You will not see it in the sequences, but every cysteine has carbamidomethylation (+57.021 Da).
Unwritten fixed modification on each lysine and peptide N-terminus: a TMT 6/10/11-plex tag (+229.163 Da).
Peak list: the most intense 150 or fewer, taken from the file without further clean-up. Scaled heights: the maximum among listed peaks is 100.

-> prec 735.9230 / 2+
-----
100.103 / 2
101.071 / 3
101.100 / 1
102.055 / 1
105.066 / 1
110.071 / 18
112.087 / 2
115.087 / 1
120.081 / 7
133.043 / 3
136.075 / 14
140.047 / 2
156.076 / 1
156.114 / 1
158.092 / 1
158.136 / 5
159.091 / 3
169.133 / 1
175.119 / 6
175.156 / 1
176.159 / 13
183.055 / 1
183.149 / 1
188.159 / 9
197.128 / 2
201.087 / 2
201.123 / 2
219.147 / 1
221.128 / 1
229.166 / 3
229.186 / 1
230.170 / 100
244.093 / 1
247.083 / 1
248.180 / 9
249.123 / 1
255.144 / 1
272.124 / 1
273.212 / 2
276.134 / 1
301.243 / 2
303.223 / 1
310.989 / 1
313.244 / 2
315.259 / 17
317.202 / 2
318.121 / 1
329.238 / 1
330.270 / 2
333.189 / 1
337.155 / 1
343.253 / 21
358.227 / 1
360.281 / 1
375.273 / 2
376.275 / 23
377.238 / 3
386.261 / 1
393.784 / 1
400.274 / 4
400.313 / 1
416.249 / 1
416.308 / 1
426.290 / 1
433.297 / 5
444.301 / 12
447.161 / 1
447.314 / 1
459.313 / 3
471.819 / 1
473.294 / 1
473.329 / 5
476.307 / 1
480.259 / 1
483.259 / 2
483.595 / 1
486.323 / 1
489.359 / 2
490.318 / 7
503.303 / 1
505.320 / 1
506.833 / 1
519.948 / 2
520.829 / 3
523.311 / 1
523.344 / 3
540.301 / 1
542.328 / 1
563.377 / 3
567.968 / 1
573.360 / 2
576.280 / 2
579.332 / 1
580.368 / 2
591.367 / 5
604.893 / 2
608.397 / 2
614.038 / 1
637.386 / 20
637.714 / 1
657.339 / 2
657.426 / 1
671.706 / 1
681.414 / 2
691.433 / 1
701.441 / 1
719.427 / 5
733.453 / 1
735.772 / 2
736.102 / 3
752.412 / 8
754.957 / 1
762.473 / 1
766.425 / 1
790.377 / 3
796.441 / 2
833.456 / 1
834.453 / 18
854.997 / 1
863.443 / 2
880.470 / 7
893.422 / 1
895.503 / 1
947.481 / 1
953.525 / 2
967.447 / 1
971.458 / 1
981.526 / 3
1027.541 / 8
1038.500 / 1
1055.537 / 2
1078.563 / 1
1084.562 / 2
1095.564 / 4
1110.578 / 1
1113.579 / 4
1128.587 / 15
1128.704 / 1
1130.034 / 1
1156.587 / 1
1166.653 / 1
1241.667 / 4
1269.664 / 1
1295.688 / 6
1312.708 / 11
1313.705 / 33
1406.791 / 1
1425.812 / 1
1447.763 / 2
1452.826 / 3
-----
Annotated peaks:
m/z 101.071: imm(Q)
m/z 120.081: imm(F)
m/z 230.170: tag ion
m/z 315.259: a1
m/z 343.253: b1
m/z 376.275: y1
m/z 416.308: a2
m/z 426.290: b2-H2O
m/z 444.301: b2
m/z 473.294: y2-NH3
m/z 490.318: y2
m/z 563.377: a3
m/z 573.360: b3-H2O
m/z 591.367: b3
m/z 637.386: y3
m/z 691.433: a4
m/z 719.427: b4
m/z 752.412: y4
m/z 834.453: b5
m/z 863.443: y5-NH3
m/z 880.470: y5
m/z 953.525: a6
m/z 981.526: b6
m/z 1027.541: y6
m/z 1095.564: b7
m/z 1110.578: y7-H2O
m/z 1128.587: y7
Rank 1: ITFQDFNK, 99%
Mods: only the fixed ones
Chemical formula: C63[13C]8H109N13[15N]2O18
Calculated monoisotopic mass: 1469.8284 Da
Precursor error: +2.1 ppm
Bond coverage: 7 of 7
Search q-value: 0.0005
Protein: Ankyrin repeat domain-containing protein (NEMVEDRAFT_v1g234558, A7RVZ3)
Residues: 407-414
Organism: Nematostella vectensis

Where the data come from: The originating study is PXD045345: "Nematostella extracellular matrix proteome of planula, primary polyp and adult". The sample was prepared from Nematostella vectensis. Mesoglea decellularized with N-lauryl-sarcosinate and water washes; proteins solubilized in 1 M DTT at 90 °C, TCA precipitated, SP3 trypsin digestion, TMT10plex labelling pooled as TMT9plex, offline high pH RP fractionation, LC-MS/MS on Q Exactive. Protein digestion was performed with trypsin. Which instrument? Q Exactive.